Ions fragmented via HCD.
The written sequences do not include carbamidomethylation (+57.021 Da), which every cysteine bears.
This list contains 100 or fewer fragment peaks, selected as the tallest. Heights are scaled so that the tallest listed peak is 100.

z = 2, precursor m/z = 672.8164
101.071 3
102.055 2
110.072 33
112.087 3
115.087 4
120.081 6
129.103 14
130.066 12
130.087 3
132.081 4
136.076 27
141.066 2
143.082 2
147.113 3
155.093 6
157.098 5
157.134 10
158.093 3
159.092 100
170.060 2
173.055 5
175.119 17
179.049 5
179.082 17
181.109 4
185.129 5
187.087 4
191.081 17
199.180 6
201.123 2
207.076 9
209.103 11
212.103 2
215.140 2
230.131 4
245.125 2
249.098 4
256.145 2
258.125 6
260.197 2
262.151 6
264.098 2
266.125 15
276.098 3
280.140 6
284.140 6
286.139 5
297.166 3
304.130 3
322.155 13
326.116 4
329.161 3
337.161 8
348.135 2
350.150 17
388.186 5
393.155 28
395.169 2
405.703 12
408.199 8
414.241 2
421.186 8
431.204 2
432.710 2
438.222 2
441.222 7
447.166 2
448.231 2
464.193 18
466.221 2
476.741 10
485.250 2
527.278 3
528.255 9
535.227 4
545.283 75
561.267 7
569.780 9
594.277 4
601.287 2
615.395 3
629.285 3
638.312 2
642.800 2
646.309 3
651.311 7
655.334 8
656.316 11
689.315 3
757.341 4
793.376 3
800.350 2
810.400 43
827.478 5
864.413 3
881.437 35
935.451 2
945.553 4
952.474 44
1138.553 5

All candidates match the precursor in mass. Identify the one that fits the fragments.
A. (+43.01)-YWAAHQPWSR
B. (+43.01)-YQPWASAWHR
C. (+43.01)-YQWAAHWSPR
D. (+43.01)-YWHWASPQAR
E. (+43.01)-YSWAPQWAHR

Option A: (+43.01)-YWAAHQPWSR. b and y ions matched to peaks: 17 for A, 6 for B, 6 for C, 7 for D and 4 for E.

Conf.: very high, 99%
Ions assigned: immonium W = 159.092 | y(4) = 545.283 | y(8) = 952.474 | y(6) = 810.400 | y(7) = 881.437 | immonium H = 110.072 | b(2) = 393.155 | immonium Y = 136.076 | b(3) = 464.193 | y(1) = 175.119 | a(1) = 179.082 | int(HQ) = 266.125 | y(6) 2+ = 405.703 | int(AH) = 209.103 | y(5)-NH3 = 656.316 | y(8) 2+ = 476.741 | b(1) = 207.076 | y(9) 2+ = 569.780 | y(4)-NH3 = 528.255 | int(AHQ) = 337.161 | y(5)-H2O = 655.334 | int(AAHQ) = 408.199 | y(7) 2+ = 441.222 | y(9)-NH3 2+ = 561.267 | int(PW) = 284.140 | int(WA) = 258.125 | int(AAH) = 280.140 | y(2) = 262.151 | y(9) = 1138.553 | int(AA-CO) = 115.087 | b(4) = 535.227 | int(AH-CO) = 181.109 | int(WA-CO) = 230.131 | immonium R-NH3 = 112.087 | immonium Q = 101.071 | y(7)-NH3 = 864.413 | y(6)-NH3 = 793.376 | y(1)-NH3 = 158.093 | y(4)-H2O = 527.278 | int(WAA) = 329.161 | y(2)-NH3 = 245.125 | int(WAAH) = 466.221 | b(6) = 800.350 | y(3) = 448.231 | y(8)-NH3 = 935.451 | int(PW-CO) = 256.145 | y(3)-NH3 = 431.204 | y(7)-NH3 2+ = 432.710 | int(AA) = 143.082